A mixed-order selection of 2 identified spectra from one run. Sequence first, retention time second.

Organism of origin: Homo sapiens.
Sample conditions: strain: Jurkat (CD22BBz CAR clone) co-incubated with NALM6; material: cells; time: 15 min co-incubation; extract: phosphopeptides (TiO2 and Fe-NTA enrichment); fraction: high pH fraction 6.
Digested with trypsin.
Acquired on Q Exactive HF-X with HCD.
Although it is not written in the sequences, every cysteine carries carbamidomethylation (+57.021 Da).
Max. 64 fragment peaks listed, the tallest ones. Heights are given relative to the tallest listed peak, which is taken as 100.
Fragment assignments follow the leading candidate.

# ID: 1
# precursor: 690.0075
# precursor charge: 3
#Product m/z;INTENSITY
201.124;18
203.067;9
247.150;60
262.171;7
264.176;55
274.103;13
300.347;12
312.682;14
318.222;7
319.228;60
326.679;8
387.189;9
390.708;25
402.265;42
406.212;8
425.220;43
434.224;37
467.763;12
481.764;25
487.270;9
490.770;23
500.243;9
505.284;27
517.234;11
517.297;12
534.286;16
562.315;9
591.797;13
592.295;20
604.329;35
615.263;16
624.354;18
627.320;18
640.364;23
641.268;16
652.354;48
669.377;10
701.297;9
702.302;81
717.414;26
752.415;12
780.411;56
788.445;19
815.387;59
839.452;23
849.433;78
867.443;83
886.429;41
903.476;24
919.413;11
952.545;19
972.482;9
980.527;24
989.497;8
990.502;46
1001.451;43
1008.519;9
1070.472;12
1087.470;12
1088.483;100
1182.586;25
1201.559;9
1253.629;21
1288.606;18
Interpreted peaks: y_10 = 1088.483; b_8 = 867.443; y_6 = 702.302; b_8-H2O = 849.433; b_2-NH3 = 247.150; y_3 = 319.228; y_7 = 815.387; b_7 = 780.411; b_2 = 264.176; b_6 = 652.354; y_10-H3PO4 = 990.502; y_9 = 1001.451; b_8-H2O++ = 425.220; y_4-H3PO4 = 402.265; y_8 = 886.429; b_8++ = 434.224; y_6-H3PO4 = 604.329; b_5 = 505.284; y_7-H3PO4 = 717.414; b_9-H2O++ = 481.764; b_7++ = 390.708; b_11 = 1182.586; y_9-H3PO4 = 903.476; b_9 = 980.527; a_8 = 839.452; b_9++ = 490.770; b_12 = 1253.629; b_11++ isotope = 592.295; y_8-H3PO4 = 788.445; a_6 = 624.354; y_12 = 1288.606; b_12++ = 627.320; int. SL = 201.124; b_10++ = 534.286; int. SDA = 274.103; b_11++ = 591.797; y_5-H3PO4 = 517.297; y_10-H2O = 1070.472; a_7 = 752.415; b_5-H2O = 487.270; int. SD = 203.067; y_11 = 1201.559; int. LSDA = 387.189; y_4 = 500.243; b_6++ = 326.679
Top hit: TR[+6.0201]PGSFQSLSDALSDT[+79.9663]PAK[+4.0251] (very high, 99%)
RT: 73.5 min

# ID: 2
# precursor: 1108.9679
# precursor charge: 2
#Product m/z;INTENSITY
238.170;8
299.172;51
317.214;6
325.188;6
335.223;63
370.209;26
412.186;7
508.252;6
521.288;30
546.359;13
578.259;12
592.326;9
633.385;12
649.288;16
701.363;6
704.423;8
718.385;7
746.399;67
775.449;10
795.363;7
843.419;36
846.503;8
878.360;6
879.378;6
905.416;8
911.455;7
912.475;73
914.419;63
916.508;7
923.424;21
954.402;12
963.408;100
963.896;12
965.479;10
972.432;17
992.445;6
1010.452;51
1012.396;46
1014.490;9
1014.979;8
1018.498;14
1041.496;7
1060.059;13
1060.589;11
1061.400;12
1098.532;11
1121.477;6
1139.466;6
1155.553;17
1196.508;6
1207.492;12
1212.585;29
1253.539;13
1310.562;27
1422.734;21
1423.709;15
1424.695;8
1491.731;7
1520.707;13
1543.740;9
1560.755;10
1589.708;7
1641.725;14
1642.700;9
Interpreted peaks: y_10-H3PO4 = 912.475; y_8 = 746.399; y_3 = 335.223; y_10 = 1010.452; b_3 = 299.172; y_5 = 521.288; y_14-H3PO4 = 1212.585; y_14 = 1310.562; b_4 = 370.209; y_16-H3PO4 = 1422.734; y_13-H3PO4 = 1155.553; y_13 = 1253.539; y_16 = 1520.707; b_12 = 1207.492; y_12-H3PO4 = 1098.532; y_6 = 592.326; y_2 = 238.170; y_17-H3PO4 = 1589.708; y_17-H3PO4++ = 795.363; int. PGAGE = 412.186; int. PLGG = 325.188; y_3-H2O = 317.214; y_11-H2O = 1121.477; y_12 = 1196.508; y_10-H2O = 992.445
Top hit: ANLACS[+79.9663]PLGGGEPS[+79.9663]PGAGEPSK[+4.0251] (very high, 99%)
RT: 70.3 min